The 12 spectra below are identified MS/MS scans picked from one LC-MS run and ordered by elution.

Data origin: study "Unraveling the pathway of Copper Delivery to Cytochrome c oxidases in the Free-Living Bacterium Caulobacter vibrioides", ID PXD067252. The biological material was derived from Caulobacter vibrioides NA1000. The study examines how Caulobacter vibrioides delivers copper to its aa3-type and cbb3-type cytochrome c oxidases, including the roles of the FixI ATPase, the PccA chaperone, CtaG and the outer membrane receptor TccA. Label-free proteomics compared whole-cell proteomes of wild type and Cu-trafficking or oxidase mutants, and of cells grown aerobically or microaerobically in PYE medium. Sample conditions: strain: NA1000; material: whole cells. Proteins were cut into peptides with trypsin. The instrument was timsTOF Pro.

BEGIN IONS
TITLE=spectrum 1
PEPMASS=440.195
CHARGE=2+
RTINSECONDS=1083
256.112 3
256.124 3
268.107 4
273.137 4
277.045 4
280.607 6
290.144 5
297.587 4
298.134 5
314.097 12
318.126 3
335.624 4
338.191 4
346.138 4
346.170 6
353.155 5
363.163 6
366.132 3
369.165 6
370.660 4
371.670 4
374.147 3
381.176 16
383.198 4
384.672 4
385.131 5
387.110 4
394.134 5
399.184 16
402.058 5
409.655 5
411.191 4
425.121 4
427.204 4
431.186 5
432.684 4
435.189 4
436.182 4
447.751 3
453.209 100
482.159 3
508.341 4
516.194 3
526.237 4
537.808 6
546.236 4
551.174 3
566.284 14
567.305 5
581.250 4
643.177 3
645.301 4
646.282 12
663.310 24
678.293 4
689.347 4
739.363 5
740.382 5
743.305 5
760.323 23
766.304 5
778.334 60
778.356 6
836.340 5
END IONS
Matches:
1) TDD(-h2o)LYDR (90%)
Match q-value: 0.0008 | Taxon: Caulobacter vibrioides
Labelled peaks: 290.144 = y2, 453.209 = y3, 566.284 = y4, 663.310 = y5, 778.334 = y6, 314.097 = b3, 436.182 = y3-NH3, 645.301 = y5-H2O, 646.282 = y5-NH3, 760.323 = y6-H2O, 431.186 = p-H2O²⁺

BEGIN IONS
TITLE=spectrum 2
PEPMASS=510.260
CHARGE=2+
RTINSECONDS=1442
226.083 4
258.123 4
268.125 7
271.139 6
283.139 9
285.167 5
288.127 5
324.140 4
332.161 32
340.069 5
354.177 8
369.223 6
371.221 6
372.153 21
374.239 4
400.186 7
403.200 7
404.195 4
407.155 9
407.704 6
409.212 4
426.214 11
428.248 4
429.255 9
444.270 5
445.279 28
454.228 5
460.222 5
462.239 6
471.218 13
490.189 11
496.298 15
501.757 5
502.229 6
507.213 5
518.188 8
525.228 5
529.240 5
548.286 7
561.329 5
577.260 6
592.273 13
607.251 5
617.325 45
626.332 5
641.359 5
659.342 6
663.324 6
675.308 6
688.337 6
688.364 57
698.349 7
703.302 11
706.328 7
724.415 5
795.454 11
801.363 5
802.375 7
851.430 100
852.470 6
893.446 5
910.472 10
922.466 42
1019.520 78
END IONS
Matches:
1) PAYAGDQVAK (99%)
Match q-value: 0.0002 | Taxon: Caulobacter vibrioides | Peptide ends: one end was not made by the enzyme
Labelled peaks: 445.279 = y4, 617.325 = y6, 688.364 = y7, 851.430 = y8, 426.214 = y8²⁺, 922.466 = y9, 332.161 = b3, 403.200 = b4, 460.222 = b5, 703.302 = b7, 802.375 = b8, 428.248 = y4-NH3, 675.308 = a7, 501.757 = p-NH3²⁺, 1019.520 = p, 372.153 = internal AGDQ, 400.186 = internal GDQV, 407.155 = internal YAGD

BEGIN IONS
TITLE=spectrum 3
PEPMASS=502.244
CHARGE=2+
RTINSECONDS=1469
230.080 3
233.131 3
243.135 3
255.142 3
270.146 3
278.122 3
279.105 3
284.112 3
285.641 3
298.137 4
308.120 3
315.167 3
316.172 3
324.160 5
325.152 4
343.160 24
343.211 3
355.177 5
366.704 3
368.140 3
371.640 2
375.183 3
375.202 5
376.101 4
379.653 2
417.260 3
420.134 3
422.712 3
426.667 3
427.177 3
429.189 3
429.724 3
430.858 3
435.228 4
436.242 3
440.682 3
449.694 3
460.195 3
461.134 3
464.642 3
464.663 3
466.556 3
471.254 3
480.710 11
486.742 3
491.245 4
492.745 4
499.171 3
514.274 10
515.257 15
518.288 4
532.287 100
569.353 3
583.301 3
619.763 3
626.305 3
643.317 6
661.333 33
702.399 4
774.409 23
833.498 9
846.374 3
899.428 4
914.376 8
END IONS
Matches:
1) NDLEPPYR (98%)
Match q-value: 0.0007 | Taxon: Caulobacter vibrioides | Peptide ends: one end was not made by the enzyme
Labelled peaks: 435.228 = y3, 532.287 = y4, 661.333 = y5, 774.409 = y6, 230.080 = b2, 343.160 = b3, 514.274 = y4-H2O, 515.257 = y4-NH3, 643.317 = y5-H2O, 325.152 = b3-H2O, 315.167 = a3, 243.135 = internal LE

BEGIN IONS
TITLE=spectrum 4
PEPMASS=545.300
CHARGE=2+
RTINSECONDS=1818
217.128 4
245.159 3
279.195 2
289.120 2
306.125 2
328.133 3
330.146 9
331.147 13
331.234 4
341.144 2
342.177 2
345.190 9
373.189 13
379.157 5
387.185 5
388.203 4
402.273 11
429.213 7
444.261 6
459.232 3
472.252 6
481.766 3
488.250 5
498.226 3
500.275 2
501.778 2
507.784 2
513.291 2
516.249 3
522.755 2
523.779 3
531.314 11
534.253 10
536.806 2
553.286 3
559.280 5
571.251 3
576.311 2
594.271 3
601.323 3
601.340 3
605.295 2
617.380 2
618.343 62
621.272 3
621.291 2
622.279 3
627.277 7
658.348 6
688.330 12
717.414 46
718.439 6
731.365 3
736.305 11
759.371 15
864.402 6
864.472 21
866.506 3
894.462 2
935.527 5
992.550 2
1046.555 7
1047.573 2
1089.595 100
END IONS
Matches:
1) AT(-h2o)AFVSEAIAK (90%)
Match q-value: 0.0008 | Taxon: Caulobacter vibrioides
Labelled peaks: 331.234 = y3, 402.273 = y4, 531.314 = y5, 618.343 = y6, 717.414 = y7, 864.472 = y8, 935.527 = y9, 373.189 = b4, 472.252 = b5, 559.280 = b6, 688.330 = b7, 759.371 = b8, 601.323 = y6-NH3, 345.190 = a4, 444.261 = a5, 1089.595 = p, 387.185 = internal VSEA

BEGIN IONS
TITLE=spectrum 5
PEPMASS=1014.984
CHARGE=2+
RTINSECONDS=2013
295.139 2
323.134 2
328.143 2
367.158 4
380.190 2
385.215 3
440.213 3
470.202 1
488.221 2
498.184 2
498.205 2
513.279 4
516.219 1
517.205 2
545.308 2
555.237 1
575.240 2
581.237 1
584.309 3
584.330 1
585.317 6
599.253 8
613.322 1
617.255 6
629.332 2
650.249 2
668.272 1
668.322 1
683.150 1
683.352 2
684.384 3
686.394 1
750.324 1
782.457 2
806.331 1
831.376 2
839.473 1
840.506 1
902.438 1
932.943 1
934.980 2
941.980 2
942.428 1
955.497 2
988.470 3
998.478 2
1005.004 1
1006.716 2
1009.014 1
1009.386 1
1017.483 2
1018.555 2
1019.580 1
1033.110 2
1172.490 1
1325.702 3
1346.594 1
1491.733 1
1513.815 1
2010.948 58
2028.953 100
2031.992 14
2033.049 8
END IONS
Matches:
1) EPTGMTSEELDGVVAQTHK (90%)
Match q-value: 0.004 | Taxon: Caulobacter vibrioides | Peptide ends: one end was not made by the enzyme
Labelled peaks: 385.215 = y3, 513.279 = y4, 584.309 = y5, 782.457 = y7, 839.473 = y8, 516.219 = b5, 617.255 = b6, 1346.594 = b13, 367.158 = b4-H2O, 498.205 = b5-H2O, 599.253 = b6-H2O, 1172.490 = b11-H2O, 488.221 = a5, 2028.953 = p

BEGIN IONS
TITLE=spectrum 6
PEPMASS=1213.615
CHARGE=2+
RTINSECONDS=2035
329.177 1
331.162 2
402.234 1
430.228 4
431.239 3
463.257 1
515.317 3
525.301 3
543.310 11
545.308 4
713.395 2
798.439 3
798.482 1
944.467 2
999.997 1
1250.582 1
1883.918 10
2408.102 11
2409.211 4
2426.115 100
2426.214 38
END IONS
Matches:
1) TTQVIPGTPATM(ox)VAEAEPAPATTR (90%)
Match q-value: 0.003 | Taxon: Caulobacter vibrioides
Labelled peaks: 545.308 = y5, 713.395 = y7, 1883.918 = y19, 331.162 = b3, 430.228 = b4, 543.310 = b5, 798.439 = b8, 525.301 = b5-H2O, 402.234 = a4, 515.317 = a5, 2426.214 = p

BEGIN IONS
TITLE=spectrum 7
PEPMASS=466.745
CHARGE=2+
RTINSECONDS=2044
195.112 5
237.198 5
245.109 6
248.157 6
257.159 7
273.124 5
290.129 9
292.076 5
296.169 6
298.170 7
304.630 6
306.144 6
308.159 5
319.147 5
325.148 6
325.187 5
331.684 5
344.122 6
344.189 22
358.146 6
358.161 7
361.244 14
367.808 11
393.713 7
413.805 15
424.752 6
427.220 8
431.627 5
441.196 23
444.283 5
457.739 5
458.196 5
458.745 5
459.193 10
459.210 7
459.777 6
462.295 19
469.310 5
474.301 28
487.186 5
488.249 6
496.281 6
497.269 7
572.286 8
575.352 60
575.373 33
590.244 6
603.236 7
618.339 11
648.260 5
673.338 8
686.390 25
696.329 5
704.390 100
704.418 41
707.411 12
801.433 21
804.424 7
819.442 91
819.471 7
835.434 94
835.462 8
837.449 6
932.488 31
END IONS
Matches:
1) PMETLSVR (99%)
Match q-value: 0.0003 | Taxon: Caulobacter vibrioides | Peptide ends: one end was not made by the enzyme
Labelled peaks: 474.301 = y4, 575.352 = y5, 704.390 = y6, 835.434 = y7, 358.146 = b3, 459.193 = b4, 572.286 = b5, 257.159 = y2-NH3, 344.189 = y3-NH3, 686.390 = y6-H2O, 457.739 = p-H2O²⁺, 932.488 = p

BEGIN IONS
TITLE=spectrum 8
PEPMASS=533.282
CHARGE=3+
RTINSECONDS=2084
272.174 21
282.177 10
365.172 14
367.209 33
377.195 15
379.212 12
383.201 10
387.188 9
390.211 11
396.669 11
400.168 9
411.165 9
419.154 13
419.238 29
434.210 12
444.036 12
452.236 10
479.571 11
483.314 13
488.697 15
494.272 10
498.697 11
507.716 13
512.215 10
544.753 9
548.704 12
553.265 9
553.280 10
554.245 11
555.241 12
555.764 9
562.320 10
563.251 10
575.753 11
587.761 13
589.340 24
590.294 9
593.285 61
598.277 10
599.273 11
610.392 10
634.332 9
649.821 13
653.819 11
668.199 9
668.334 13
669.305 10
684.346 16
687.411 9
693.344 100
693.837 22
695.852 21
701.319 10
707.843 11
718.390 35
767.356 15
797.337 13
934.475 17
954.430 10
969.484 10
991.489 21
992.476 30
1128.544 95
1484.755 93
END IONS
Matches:
1) IVSIGHGTDEGLFPR (99%)
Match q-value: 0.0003 | Taxon: Caulobacter vibrioides | Peptide ends: one end was not made by the enzyme
Labelled peaks: 272.174 = y2, 419.238 = y3, 589.340 = y5, 718.390 = y6, 934.475 = y8, 991.489 = y9, 1128.544 = y10, 593.285 = y11²⁺, 649.821 = y12²⁺, 693.344 = y13²⁺, 1484.755 = y14, 590.294 = b12²⁺, 555.764 = y10-H2O²⁺, 684.346 = y13-H2O²⁺, 282.177 = b3-H2O, 411.165 = internal HGTD

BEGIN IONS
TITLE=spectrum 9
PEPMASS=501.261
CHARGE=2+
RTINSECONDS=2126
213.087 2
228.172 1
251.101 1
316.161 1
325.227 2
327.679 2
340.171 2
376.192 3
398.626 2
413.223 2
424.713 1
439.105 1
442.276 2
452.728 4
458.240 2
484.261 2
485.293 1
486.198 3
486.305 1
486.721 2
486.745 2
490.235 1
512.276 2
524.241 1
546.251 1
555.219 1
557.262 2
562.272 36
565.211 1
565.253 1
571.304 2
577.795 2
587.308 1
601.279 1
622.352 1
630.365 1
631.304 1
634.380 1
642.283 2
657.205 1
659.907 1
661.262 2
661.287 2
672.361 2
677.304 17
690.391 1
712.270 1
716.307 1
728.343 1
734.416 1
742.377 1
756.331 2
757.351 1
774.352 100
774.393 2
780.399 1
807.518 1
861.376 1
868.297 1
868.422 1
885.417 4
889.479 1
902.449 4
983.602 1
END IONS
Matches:
1) VKPDWSNR (98%)
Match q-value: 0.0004 | Taxon: Caulobacter vibrioides | Peptide ends: one end was not made by the enzyme
Labelled peaks: 376.192 = y3, 562.272 = y4, 677.304 = y5, 774.352 = y6, 902.449 = y7, 228.172 = b2, 325.227 = b3, 756.331 = y6-H2O, 885.417 = y7-NH3, 213.087 = internal PD, 486.198 = internal PDWS

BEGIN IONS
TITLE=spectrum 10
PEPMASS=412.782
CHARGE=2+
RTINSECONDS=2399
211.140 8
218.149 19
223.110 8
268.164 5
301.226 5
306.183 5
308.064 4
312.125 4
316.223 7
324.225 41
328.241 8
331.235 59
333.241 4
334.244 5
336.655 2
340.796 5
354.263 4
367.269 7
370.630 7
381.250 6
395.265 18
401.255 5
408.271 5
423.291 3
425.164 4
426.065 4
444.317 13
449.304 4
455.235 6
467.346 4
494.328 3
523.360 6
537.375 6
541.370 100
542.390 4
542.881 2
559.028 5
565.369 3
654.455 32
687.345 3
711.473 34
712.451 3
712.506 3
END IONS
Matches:
1) LGLPILAK (99%)
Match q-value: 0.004 | Taxon: Caulobacter vibrioides | Peptide ends: one end was not made by the enzyme
Labelled peaks: 218.149 = y2, 331.235 = y3, 444.317 = y4, 541.370 = y5, 654.455 = y6, 711.473 = y7, 381.250 = b4, 494.328 = b5, 268.164 = internal GLP, 324.225 = internal LPI, 395.265 = internal PILA

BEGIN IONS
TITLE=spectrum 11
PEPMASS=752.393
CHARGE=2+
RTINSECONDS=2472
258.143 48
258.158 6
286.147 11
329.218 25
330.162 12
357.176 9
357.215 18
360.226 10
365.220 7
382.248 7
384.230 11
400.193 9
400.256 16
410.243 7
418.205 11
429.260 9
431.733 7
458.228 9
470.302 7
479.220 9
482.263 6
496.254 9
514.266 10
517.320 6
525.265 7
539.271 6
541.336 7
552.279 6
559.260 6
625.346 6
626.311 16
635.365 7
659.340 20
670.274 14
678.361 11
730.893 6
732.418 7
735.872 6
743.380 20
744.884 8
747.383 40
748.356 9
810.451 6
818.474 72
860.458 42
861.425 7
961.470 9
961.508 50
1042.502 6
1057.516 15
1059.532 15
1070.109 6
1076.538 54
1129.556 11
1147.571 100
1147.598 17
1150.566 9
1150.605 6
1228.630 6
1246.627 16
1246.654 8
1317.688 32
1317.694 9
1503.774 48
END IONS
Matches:
1) SVAVADTLS(-h2o)FLNER (90%)
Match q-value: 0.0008 | Taxon: Caulobacter vibrioides
Labelled peaks: 418.205 = y3, 678.361 = y5, 747.383 = y6, 860.458 = y7, 961.508 = y8, 1076.538 = y9, 1147.571 = y10, 1246.654 = y11, 1317.688 = y12, 659.340 = y12²⁺, 258.143 = b3, 357.215 = b4, 286.147 = y2-H2O, 400.193 = y3-H2O, 514.266 = y4-NH3, 1059.532 = y9-NH3, 1129.556 = y10-H2O, 1228.630 = y11-H2O, 410.243 = b5-H2O, 525.265 = b6-H2O, 626.311 = b7-H2O, 329.218 = a4, 743.380 = p-H2O²⁺, 1503.774 = p, 357.176 = internal LNE

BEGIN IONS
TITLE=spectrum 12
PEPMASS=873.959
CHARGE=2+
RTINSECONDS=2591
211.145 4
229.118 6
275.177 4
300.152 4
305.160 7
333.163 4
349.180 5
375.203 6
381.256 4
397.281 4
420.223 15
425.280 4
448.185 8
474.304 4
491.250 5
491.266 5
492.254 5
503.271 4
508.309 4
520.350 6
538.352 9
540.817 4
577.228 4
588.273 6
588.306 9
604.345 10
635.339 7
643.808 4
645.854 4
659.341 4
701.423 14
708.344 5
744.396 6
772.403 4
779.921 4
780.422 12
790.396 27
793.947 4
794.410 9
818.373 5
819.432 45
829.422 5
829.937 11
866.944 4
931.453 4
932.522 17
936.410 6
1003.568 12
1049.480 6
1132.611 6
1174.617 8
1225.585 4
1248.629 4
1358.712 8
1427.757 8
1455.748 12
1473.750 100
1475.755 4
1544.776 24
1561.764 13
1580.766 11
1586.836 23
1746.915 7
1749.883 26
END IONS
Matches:
1) PLLTLYKDDDLADIAA (99%)
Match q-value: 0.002 | Taxon: Caulobacter vibrioides | Peptide ends: one end was not made by the enzyme
Labelled peaks: 211.145 = b2, 425.280 = b4, 538.352 = b5, 701.423 = b6, 1174.617 = b10, 1358.712 = b12, 1473.750 = b13, 1586.836 = b14, 829.422 = b15²⁺, 520.350 = b5-H2O, 635.339 = b11-H2O²⁺, 1455.748 = b13-H2O, 397.281 = a4, 1746.915 = p